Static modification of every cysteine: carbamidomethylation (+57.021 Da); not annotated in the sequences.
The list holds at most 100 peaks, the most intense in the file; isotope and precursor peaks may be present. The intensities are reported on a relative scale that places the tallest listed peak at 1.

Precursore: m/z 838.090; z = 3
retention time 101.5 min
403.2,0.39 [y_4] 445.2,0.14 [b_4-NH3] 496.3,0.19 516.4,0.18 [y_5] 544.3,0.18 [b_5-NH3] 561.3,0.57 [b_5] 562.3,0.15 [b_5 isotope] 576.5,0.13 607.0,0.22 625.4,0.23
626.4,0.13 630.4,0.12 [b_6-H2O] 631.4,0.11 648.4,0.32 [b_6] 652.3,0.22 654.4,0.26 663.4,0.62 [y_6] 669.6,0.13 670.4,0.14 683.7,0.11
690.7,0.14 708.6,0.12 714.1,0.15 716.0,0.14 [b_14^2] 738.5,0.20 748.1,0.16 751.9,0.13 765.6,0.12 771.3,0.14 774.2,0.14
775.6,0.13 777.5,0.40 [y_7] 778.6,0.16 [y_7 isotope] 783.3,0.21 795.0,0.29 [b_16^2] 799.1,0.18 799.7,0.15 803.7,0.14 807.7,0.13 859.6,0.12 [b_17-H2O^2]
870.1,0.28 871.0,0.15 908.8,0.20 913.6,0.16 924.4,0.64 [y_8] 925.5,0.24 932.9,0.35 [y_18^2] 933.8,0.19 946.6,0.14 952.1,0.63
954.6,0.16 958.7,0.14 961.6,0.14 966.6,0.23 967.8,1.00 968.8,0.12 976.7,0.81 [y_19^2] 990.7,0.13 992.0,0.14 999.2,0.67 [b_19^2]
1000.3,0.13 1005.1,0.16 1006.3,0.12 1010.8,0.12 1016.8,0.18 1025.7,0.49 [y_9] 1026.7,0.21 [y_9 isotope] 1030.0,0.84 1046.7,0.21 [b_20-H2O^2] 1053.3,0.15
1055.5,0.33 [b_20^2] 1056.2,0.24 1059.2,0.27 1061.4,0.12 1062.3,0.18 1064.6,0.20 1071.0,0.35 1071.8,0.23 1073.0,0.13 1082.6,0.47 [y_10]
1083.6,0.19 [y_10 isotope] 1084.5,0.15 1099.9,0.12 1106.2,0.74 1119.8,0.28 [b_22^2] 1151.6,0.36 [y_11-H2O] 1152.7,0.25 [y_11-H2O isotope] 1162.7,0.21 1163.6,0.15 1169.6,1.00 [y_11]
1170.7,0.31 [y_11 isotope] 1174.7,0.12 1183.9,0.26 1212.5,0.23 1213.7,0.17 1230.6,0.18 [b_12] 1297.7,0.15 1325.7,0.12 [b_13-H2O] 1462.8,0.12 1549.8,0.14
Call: QADFVSPSPAETISGTFNFLGAQK (confidence 0.90)
Mods: none | Elemental formula: C113H170N28O37 | Explained intensity: 43% | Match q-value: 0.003 | Protein: Acyl carrier protein phosphodiesterase (acpD, Q600K2) | Organism: Mesomycoplasma hyopneumoniae | Precursor neutral mass: 2511.248 Da

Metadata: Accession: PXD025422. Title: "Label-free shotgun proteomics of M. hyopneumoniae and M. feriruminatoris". The study covers Mesomycoplasma hyopneumoniae 232 and Mycoplasma feriruminatoris. Sample details: strain: 232; material: cells; medium: Hayflick medium without glucose with 0.5% sodium pyruvate; time: 48 h growth. enzyme=trypsin. Measured on LTQ Orbitrap Velos (CID). Fragment m/z values are accurate only to about 0.5.